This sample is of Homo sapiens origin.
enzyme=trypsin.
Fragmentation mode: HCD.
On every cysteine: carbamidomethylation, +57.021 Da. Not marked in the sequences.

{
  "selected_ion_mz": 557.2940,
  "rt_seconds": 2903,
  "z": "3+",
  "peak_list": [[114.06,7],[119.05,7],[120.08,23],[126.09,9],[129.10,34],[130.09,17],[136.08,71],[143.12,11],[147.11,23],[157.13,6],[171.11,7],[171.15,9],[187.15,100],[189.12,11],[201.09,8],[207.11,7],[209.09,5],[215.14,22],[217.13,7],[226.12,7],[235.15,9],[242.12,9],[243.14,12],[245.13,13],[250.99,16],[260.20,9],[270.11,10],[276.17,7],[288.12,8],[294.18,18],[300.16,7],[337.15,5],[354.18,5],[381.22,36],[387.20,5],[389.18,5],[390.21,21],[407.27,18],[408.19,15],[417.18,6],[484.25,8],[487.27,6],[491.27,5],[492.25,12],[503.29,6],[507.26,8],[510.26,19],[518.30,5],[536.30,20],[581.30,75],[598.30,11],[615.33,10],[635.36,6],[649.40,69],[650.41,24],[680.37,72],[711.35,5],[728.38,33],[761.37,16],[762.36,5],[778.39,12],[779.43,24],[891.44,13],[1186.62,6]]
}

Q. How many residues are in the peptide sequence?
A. Peptide length = 14 residues.

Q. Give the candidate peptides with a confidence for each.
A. [+42.0106]-AQNKPFYVVAESFK, probability 99%

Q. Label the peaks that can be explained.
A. 680.37 y6; 136.08 immonium Y; 381.22 y3; 129.10 y1-H2O; 728.38 b6; 779.43 y7; 147.11 y1; 120.08 immonium F; 510.26 y4; 294.18 y2; 130.09 y1-NH3; 408.19 int(PFY); 891.44 b7; 245.13 int(PF); 492.25 y4-H2O; 143.12 int(VA-CO); 270.11 int(AES-H2O); 242.12 b2; 201.09 int(AE); 288.12 int(AES); 484.25 b4; 507.26 int(PFYV); 217.13 int(PF-CO); 171.11 int(VA); 114.06 b1; 300.16 int(VAE); 276.17 y2-H2O; 487.27 int(NKPF); 1186.62 y10; 711.35 b6-NH3